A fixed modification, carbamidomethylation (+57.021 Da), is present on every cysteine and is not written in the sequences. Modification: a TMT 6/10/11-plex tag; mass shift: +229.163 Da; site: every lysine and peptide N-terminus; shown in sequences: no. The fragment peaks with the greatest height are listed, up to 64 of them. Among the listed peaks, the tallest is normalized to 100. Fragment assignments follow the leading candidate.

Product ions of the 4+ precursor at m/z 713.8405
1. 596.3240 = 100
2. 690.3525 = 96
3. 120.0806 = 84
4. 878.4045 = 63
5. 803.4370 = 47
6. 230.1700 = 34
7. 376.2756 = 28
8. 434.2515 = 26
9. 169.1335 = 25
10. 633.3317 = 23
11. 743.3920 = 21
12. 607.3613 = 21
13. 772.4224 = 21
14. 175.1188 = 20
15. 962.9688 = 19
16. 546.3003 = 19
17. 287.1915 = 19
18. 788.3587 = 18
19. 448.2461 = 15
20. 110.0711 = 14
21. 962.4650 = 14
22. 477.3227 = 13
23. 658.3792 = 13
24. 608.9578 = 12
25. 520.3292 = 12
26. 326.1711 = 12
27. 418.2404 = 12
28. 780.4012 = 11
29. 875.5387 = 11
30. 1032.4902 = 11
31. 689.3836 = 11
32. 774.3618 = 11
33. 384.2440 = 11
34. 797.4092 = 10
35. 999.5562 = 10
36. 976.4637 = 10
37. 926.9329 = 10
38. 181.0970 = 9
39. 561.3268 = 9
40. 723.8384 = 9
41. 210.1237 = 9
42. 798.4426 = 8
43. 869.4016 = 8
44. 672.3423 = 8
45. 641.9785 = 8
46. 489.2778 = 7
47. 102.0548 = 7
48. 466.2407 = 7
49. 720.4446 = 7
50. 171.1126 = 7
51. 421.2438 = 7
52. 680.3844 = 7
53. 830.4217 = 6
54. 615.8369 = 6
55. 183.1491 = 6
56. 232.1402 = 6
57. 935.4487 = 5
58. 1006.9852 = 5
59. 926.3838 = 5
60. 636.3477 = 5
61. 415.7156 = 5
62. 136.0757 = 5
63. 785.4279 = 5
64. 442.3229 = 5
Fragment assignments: 175.1188 (y1), 232.1402 (y2), 418.2404 (y4), 489.2778 (y5), 546.3003 (y6), 633.3317 (y7), 690.3525 (y8), 803.4370 (y9), 999.5562 (y11), 287.1915 (b1), 384.2440 (b2), 596.3240 (b4), 743.3920 (b5), 830.4217 (b6), 1032.4902 (b8), 723.8384 (b11(2+)), 788.3587 (b12(2+)), 672.3423 (y8-H2O), 785.4279 (y9-H2O), 962.9688 (y19-H3PO4(2+)), 878.4045 (b14-H3PO4(2+)), 926.9329 (b15-H3PO4(2+)), 976.4637 (b16-H3PO4(2+)), 171.1126 (int(LG)), 102.0548 (E immonium), 120.0806 (F immonium), 230.1700 (tag ion)
Proposed peptide: GPPDFSSDEEREPT[Phospho]PVLGSGASVGR
Estimated confidence: 99%
Molecular formula: C115[13C]4H188N32[15N]O46P
Monoisotopic mass: 2851.3228 Da
Precursor error: +3.5 ppm
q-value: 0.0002

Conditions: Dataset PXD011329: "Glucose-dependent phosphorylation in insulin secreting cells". Sample species: Rattus norvegicus. Experimental condition: strain: INS-1E; material: cell lysate; medium: Krebs-Ringer bicarbonate HEPES buffer; extract: TiO2 phosphopeptide-enriched; multiplexed conditions: high glucose 16.7 mM and low glucose 2.5 mM at 5, 30 and 60 min. The protease here was trypsin. MS/MS acquired on LTQ Orbitrap Elite.